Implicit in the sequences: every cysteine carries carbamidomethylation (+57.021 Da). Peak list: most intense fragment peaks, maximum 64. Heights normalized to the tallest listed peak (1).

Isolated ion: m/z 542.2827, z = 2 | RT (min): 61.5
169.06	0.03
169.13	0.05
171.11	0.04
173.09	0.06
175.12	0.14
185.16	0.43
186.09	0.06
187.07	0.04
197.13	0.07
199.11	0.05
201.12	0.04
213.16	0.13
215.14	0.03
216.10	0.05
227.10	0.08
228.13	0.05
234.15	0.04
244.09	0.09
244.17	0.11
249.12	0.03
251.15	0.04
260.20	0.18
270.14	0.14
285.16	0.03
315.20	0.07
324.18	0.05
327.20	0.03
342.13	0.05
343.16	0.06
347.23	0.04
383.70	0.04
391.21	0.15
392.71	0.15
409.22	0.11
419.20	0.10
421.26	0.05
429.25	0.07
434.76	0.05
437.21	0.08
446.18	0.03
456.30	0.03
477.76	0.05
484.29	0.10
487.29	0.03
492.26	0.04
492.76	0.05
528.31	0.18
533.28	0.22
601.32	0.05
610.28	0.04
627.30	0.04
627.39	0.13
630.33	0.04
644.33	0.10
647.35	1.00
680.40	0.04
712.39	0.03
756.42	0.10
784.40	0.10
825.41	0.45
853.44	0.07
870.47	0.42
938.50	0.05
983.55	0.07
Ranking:
* EGLHPEFVR, 99%
Elemental formula: C49H74N14O14
Bond coverage: 6 of 8
Protein: Phosphomethylpyrimidine synthase (thiC, O67259)
Protein positions: 38-46
Measured neutral mass: 1082.551 Da
Stretches of unproven order: P5-E6, F7-V8
Annotated peaks: y1 = 175.12, y3 = 421.26, y5 = 647.35, y5++ = 324.18, y6 = 784.40, y6++ = 392.71, y8++ = 477.76, b2 = 187.07, b4 = 437.21, y5-NH3 = 630.33, y6-H2O++ = 383.70, b2-H2O = 169.06, b4-H2O = 419.20, a4 = 409.22, p-H2O++ = 533.28
Further peaks fit a co-eluting peptide: VLNEVVNAPK/2 at m/z 541.81, with b2 = 213.16, y2 = 244.17, y3 = 315.20, b3 = 327.20, y4 = 429.25, y5 = 528.31, y7 = 756.42, y8 = 870.47, y9 = 983.55

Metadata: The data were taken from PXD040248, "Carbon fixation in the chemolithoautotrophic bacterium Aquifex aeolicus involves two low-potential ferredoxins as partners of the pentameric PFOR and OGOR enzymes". Origin (species): Aquifex aeolicus. The sample: strain: VF5; material: cells; medium: SME mineral medium with thiosulfate under H2/CO2; time: late exponential phase; extract: total protein extract (5% SDS), S-Trap digestion. The digestion used trypsin. Recorded with HCD fragmentation (instrument: Q Exactive).